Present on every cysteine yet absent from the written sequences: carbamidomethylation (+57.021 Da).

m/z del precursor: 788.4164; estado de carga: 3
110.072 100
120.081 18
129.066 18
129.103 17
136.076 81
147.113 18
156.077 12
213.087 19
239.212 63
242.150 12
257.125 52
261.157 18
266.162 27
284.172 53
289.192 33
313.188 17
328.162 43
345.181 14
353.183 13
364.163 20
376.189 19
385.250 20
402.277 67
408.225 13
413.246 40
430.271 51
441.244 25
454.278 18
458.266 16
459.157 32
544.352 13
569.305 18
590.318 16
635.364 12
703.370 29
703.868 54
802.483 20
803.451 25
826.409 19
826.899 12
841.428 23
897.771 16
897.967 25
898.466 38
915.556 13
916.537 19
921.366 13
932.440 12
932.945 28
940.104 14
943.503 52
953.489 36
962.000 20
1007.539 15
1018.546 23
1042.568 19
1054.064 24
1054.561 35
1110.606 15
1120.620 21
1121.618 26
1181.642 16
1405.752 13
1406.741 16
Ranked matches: {"GAQALQLFESHAGHLGPQLFNK": 0.99}
PTMs: none; Chemical formula: C107H163N31O30; Error: +3.9 ppm; Share of listed intensity explained: 41%; Backbone bonds with an ion: 14 of 21; Protein match: Uroporphyrinogen decarboxylase (UROD, P06132); Taxon: Homo sapiens; Precursor neutral mass: 2362.227 Da
Fragment ions: 110.072 [Imm-H] | 120.081 [Imm-F] | 129.066 [b2] | 129.103 [y1-H2O] | 147.113 [y1] | 257.125 [b3] | 261.157 [y2] | 313.188 [int QAL] | 328.162 [b4] | 408.225 [y3] | 441.244 [b5] | 569.305 [b6] | 703.370 [y13^2+] | 803.451 [y7] | 841.428 [y15^2+] | 897.967 [y16^2+] | 898.466 [y16^2+ 13C] | 916.537 [y8] | 953.489 [y17-NH3^2+] | 962.000 [y17^2+] | 1018.546 [y18^2+] | 1054.064 [y19^2+] | 1054.561 [y19^2+ 13C] | 1110.606 [y10] | 1181.642 [y11] | 1405.752 [y13]

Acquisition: The sample was sourced from Homo sapiens. Fragmentation = HCD.